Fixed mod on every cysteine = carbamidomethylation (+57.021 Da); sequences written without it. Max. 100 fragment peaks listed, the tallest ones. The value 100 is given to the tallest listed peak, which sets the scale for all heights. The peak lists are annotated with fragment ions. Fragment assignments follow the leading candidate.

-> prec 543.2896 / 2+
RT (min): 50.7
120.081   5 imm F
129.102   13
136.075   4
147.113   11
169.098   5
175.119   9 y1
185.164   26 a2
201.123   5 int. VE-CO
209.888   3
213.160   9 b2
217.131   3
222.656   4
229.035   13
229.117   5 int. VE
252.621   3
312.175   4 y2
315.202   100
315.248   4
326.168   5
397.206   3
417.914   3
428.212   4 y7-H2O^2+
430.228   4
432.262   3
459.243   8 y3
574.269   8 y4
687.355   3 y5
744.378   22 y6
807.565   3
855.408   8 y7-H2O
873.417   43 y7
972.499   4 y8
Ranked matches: {"LVEGLDFHR": "very strong"}
Modified residues: none; Molecular formula: C49H76N14O14; Error: -1.7 ppm; Cleavages seen: 8 of 8; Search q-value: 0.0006; From protein: Calcium/calmodulin-dependent protein kinase type II subunit alpha (CAMK2A, Q9UQM7); Organism: Homo sapiens; Precursor neutral mass: 1084.565 Da; Specificity: one end was not made by the enzyme

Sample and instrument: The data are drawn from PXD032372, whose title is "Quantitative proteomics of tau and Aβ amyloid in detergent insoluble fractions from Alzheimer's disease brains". The analysed material came from Homo sapiens. The sample: material: frontal cortex; clinical group: Alzheimer's disease. Digest: trypsin. Fragmentation was carried out by HCD, with Orbitrap Eclipse as the instrument.